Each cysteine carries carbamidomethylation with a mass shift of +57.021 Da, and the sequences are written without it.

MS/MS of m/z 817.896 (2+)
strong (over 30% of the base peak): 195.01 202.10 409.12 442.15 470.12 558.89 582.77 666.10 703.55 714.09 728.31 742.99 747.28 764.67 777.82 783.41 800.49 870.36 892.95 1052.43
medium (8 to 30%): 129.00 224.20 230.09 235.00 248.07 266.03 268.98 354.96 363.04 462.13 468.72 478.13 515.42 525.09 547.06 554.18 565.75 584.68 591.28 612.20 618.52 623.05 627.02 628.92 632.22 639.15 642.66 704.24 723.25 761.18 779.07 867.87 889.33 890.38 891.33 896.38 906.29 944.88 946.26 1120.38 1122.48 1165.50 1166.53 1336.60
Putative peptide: SNMHIYAQVIDDTK
Conf.: very strong, 99%
Modifications: none; Calculated monoisotopic mass: 1633.7770 Da; Intensity explained: 22%; Cleavages seen: 9 of 13; Protein: Large ribosomal subunit protein uL18 (rplR, Q110C2); Residues: 34-47; Measured neutral mass: 1633.777 Da; Residues the ladder does not order: S1-N2, M3-H4, Q8-V9, T13-K14
Annotated peaks: 248.07 (y2) | 363.04 (y3) | 478.13 (y4) | 591.28 (y5) | 889.33 (y8) | 1052.43 (y9) | 1165.50 (y10) | 202.10 (b2) | 470.12 (b4) | 409.12 (b7^2+) | 129.00 (y1-H2O) | 230.09 (y2-H2O) | 728.31 (b6-H2O) | 442.15 (a4)

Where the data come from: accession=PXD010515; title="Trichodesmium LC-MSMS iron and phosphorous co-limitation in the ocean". Sample origin: Trichodesmium erythraeum IMS101. Experimental condition: strain: IMS101. The proteins underwent trypsin digestion. MS instrument: Orbitrap Fusion. Fragments were measured at unit resolution, so match them within 0.5 m/z.